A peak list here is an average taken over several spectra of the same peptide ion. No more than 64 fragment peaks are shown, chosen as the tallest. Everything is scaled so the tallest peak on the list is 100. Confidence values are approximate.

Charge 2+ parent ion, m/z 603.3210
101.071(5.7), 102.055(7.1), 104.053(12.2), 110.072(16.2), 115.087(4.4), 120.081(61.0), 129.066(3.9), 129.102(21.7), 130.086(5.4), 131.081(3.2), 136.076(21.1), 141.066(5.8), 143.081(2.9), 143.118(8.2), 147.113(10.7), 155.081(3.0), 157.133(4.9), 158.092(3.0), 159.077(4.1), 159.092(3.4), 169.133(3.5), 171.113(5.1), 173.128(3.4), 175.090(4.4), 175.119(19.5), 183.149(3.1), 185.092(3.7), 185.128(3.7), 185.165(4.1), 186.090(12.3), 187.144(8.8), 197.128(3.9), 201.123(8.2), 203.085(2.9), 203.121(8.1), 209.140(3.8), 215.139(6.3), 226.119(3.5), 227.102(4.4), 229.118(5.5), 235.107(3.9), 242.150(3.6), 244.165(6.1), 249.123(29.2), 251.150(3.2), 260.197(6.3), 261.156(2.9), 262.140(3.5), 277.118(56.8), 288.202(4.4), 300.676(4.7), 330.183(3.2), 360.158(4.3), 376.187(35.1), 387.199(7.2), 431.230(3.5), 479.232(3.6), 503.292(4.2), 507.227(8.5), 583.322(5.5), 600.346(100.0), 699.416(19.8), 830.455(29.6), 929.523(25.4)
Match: FEVMVPGGTLR
Est. probability: 99%
Modifications: none | Monoisotopic mass: 1204.6274 Da | Taxon: Escherichia coli
Peak labels: [(102.06, "Imm-E"), (104.05, "Imm-M"), (120.08, "Imm-F"), (131.08, "GT-CO internal"), (141.07, "GT-H2O internal"), (155.08, "PG internal"), (158.09, "y1-NH3"), (159.08, "GT internal"), (169.13, "VP-CO internal"), (175.12, "y1"), (187.14, "TL-CO internal"), (197.13, "VP internal"), (201.12, "EV-CO internal"), (215.14, "TL internal"), (229.12, "EV internal"), (249.12, "a2"), (277.12, "b2"), (288.20, "y2"), (300.68, "y6²⁺"), (330.18, "VMV internal"), (360.16, "EVM internal"), (376.19, "b3"), (479.23, "a4"), (503.29, "y5"), (507.23, "b4"), (583.32, "y6-NH3"), (600.35, "y6"), (699.42, "y7"), (830.46, "y8"), (929.52, "y9")]

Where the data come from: The origin of the sample is Escherichia coli. Dissociation method: HCD.